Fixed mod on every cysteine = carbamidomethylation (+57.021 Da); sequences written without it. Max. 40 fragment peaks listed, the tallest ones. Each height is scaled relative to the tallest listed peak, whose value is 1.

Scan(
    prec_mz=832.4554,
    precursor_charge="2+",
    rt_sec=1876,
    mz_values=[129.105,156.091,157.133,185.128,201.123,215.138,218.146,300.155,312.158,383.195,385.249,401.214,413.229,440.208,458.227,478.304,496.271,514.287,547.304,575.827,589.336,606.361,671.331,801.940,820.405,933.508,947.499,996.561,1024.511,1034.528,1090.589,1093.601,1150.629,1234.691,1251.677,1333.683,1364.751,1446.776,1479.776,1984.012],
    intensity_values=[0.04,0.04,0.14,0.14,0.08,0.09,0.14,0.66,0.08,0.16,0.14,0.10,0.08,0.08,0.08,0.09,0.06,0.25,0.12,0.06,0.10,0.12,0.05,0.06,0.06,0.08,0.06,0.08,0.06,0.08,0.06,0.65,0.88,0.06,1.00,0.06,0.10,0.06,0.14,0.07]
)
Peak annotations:
157.133	a2
185.128	b2
201.123	y2-NH3
215.138	IT internal
218.146	y2
300.155	b3
478.304	y4
496.271	b5-H2O
514.287	b5
547.304	y9(2+)
575.827	y10(2+)
589.336	y5-NH3
606.361	y5
996.561	y8
1093.601	y9
1150.629	y10
1251.677	y11
1333.683	b12
1364.751	y12
1446.776	b13
1479.776	y13
Best candidate: ALDITGPYNIQFIAK
Estimated confidence: 0.99
Other contenders: none
Monoisotopic mass: 1662.8981 Da
Explained intensity: 78%
Backbone bonds with an ion: 10 of 14
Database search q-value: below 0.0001
Neutral mass: 1662.896 Da
Order not shown by the fragments: A1-L2, Y8-I10, A14-K15

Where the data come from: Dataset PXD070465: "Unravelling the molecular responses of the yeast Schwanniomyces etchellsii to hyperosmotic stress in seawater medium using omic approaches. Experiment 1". Sample details: organism: Schwanniomyces etchellsii; strain: CECT 11406; material: yeast cells. The digesting enzyme was trypsin. For these measurements the instrument was TripleTOF 6600+.